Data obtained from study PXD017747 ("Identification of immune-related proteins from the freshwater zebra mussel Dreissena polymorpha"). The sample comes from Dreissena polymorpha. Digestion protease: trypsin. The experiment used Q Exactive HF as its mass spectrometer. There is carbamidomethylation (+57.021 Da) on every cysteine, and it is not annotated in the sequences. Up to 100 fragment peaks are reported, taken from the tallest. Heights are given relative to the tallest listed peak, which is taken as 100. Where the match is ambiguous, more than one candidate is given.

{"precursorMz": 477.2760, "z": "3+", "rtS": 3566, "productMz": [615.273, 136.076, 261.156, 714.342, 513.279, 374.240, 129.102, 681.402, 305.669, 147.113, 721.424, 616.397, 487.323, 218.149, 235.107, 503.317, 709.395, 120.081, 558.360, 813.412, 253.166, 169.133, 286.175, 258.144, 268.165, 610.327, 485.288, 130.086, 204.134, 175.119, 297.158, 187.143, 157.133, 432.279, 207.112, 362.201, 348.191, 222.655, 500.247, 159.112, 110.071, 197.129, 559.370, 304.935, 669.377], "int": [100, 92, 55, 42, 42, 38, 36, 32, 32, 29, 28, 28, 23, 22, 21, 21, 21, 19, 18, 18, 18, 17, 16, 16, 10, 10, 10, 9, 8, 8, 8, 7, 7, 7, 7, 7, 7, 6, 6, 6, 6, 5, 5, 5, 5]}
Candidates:
1. LRNEPVYALLGGK	99%
Calculated monoisotopic mass: 1428.8089 Da | Precursor error: -1.9 ppm | Intensity explained: 60% | Cleavages seen: 9 of 12 | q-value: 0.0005 | From protein: Mandelate racemase/muconate lactonizing enzyme C-terminal domain-containing protein (DPMN_032299, A0A9D4M4F7) | Location: 149-161 | Precursor neutral mass: 1428.806 Da | Residues the ladder does not order: L1-E4
Interpreted peaks: 147.113 [y1], 204.134 [y2], 261.156 [y3], 374.240 [y4], 487.323 [y5], 558.360 [y6], 721.424 [y7], 513.279 [b4], 610.327 [b5], 305.669 [b5++], 709.395 [b6], 129.102 [y1-H2O], 130.086 [y1-NH3], 253.166 [b2-NH3], 297.158 [b5-NH3++], 681.402 [a6], 169.133 [int. PV-CO], 197.129 [int. PV], 207.112 [int. YA-CO], 235.107 [int. YA], 348.191 [int. YAL], 136.076 [immonium Y]
Likely co-fragmented peptide: IRDDDVVLATLAK/3 at m/z 476.94, with 218.149 [y2], 432.279 [y4], 500.247 [b4], 503.317 [y5], 615.273 [b5], 714.342 [b6], 813.412 [b7]